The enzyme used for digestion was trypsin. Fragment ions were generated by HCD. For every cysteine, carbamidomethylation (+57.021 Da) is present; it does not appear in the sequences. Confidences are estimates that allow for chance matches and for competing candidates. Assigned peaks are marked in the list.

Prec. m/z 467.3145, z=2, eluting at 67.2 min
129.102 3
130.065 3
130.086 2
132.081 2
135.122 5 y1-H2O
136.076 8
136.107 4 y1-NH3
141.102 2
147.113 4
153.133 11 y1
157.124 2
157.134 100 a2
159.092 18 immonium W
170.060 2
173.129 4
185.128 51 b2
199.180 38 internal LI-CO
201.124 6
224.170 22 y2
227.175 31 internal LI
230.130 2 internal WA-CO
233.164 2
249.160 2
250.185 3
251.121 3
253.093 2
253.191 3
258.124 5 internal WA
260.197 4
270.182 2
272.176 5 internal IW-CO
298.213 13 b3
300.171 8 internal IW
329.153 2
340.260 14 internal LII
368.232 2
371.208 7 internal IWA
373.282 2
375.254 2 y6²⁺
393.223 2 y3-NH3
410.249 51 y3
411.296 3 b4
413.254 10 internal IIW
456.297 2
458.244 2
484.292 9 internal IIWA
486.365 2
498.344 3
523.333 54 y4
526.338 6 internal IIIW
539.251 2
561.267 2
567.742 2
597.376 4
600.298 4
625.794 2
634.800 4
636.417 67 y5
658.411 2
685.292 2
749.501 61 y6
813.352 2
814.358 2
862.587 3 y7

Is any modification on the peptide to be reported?
Yes, a heavy SILAC label on K8.

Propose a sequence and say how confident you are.
ALIIIWAK(+6.02)
P(correct): 99%
Next best: n/a

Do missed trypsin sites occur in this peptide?
Missed sites: 0.